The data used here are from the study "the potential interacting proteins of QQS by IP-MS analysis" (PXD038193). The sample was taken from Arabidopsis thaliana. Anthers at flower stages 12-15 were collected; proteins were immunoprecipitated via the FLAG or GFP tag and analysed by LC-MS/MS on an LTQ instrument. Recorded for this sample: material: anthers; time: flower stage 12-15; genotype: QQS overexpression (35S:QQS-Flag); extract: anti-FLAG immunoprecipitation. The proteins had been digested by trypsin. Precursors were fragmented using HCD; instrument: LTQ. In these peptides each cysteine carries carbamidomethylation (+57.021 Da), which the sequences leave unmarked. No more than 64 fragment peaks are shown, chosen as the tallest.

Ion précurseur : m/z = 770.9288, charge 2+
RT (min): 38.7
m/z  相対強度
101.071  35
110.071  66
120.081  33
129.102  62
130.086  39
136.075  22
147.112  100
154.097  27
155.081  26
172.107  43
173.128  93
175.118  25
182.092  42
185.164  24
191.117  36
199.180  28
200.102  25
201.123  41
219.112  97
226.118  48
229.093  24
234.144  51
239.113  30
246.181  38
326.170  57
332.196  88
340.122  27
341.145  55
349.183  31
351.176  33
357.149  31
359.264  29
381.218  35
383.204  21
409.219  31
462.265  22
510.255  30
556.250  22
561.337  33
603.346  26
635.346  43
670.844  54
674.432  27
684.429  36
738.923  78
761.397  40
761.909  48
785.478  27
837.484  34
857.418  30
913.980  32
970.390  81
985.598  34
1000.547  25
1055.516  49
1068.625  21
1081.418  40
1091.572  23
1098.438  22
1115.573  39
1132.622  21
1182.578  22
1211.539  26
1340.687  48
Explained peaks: 147.11 y1; 246.18 y2; 359.26 y3; 684.43 y6; 785.48 y7; 985.60 y9; 1132.62 y10; 635.35 y11²⁺; 409.22 b4; 556.25 b5; 857.42 b8; 1182.58 b11; 129.10 y1-H2O; 130.09 y1-NH3; 1068.63 y10-CH4SO; 603.35 y11-CH4SO²⁺; 738.92 prec-CH4SO²⁺; 326.17 int PLD; 110.07 H immonium
Possible peptides:
* GLTHM[Oxidation]TVTPLDLVK [90%]
Elemental formula: C68H117N17O21S; Calculated mass: 1539.8331 Da; Precursor mass error: +6.5 ppm; Share of listed intensity explained: 31%; Bonds covered: 8 of 13; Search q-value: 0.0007; Termini: one end was not made by the enzyme; Order taken from the database: G1-T3, T6-V7, P9-D11